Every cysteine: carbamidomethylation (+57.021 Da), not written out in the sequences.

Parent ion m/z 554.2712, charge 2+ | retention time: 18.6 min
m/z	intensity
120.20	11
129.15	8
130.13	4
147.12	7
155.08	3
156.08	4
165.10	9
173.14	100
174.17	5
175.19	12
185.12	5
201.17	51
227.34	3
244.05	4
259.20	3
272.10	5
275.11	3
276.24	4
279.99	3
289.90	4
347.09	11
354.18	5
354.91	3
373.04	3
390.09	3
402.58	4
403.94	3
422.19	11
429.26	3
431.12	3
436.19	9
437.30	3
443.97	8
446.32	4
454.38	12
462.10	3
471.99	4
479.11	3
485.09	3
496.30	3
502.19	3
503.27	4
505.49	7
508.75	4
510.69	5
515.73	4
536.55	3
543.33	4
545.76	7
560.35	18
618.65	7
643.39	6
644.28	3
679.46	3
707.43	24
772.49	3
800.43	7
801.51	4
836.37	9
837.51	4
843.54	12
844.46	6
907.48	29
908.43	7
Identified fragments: 129.15 y1-H2O | 147.12 y1 | 173.14 a2 | 201.17 b2 | 259.20 y2-NH3 | 272.10 b3 | 276.24 y2 | 347.09 y3 | 429.26 y4-NH3 | 446.32 y4 | 454.38 y9 2+ | 503.27 y5 | 543.33 y6-NH3 | 560.35 y6 | 707.43 y7 | 836.37 y8 | 837.51 y8 isotope | 907.48 y9 | 908.43 y9 isotope
Top candidate: SIAEM[Oxidation]GGVAEK
Match confidence: 0.99
Not ruled out: -
Formula: C45H78N12O18S
Calculated monoisotopic mass: 1106.5278 Da
Cleavages seen: 9 of 10
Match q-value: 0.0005

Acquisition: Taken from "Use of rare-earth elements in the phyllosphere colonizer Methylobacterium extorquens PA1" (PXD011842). Material from Methylorubrum extorquens PA1 was analysed. Recorded for this sample: strain: PA1; material: bacterial cells; setting: in planta (Arabidopsis thaliana phyllosphere). Proteins were digested with trypsin. Acquisition details: instrument Orbitrap Fusion, fragmentation HCD. Fragment tolerance: 0.5 m/z.